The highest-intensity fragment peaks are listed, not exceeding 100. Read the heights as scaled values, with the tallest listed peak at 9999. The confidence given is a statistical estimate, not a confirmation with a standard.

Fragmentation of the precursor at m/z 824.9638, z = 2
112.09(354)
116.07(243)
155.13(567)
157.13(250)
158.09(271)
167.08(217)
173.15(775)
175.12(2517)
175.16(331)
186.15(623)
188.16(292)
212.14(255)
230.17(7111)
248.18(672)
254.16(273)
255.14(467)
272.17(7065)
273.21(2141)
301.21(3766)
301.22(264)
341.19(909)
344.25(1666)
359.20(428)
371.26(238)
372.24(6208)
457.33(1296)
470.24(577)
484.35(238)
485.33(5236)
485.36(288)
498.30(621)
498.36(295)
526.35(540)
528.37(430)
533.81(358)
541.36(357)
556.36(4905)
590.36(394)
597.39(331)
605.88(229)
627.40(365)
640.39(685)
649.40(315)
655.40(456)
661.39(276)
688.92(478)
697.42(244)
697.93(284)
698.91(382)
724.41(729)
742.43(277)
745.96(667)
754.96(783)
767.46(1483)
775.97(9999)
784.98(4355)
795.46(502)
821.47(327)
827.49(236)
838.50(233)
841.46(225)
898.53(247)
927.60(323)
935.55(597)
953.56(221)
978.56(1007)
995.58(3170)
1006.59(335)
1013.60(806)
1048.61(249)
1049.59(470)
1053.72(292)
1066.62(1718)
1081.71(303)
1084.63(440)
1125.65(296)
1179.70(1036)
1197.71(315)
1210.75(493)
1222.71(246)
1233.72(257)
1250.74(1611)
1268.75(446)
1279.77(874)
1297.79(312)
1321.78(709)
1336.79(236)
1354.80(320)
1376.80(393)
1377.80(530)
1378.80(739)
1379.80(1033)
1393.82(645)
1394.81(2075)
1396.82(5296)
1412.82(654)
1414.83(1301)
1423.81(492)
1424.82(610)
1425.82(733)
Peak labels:
175.12  y1 +R
272.17  y2 +P
301.21  b1 +(+229.16)-A
372.24  b2 +A
485.33  b3 +L
556.36  b4 +A
1081.71  b7 +PAK(+229.16)
541.36  b7^2
1210.75  b8 +E
605.88  b8^2
158.09  y1-NH3
254.16  y2-H2O
255.14  y2-NH3
341.19  y3-H3PO4
470.24  y4-H3PO4
827.49  y5-H3PO4
898.53  y6-H3PO4
995.58  y7-H3PO4
498.30  y7-H3PO4^2
1066.62  y8-H3PO4
533.81  y8-H3PO4^2
1179.70  y9-H3PO4
590.36  y9-H3PO4^2
1250.74  y10-H3PO4
1279.77  b9-H3PO4
640.39  b9-H3PO4^2
688.92  b10-H3PO4^2
273.21  a1
344.25  a2
457.33  a3
528.37  a4
1053.72  a7
775.97  precursor-H3PO4^2
526.35  PAK(+229.16) internal
597.39  APAK(+229.16) internal
655.40  PAK(+229.16)E internal
112.09  Imm-R-NH3
230.17  intact tag
Call: (+229.16)-AALAPAK(+229.16)ES(+79.97)PR - 0.99
Molecular formula: C64[13C]8H124N17[15N]2O22P; Precursor mass error: +0.9 ppm; Bond coverage: 8 of 10; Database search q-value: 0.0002; Protein: Treacle protein (TCOF1, Q13428); Taxon: Homo sapiens; Order not shown by the fragments: P5-K7

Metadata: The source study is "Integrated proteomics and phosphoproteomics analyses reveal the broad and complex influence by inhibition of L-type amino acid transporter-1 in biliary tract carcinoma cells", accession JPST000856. The sample comes from Homo sapiens. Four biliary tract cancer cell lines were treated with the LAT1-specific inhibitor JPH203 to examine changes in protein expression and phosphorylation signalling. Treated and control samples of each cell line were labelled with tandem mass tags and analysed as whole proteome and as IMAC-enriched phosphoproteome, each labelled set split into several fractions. Recorded for this sample: strain: HuCCT1; material: biliary tract cancer cells; extract: IMAC phosphopeptide enrichment. The sample was digested using trypsin. The instrument was Q Exactive.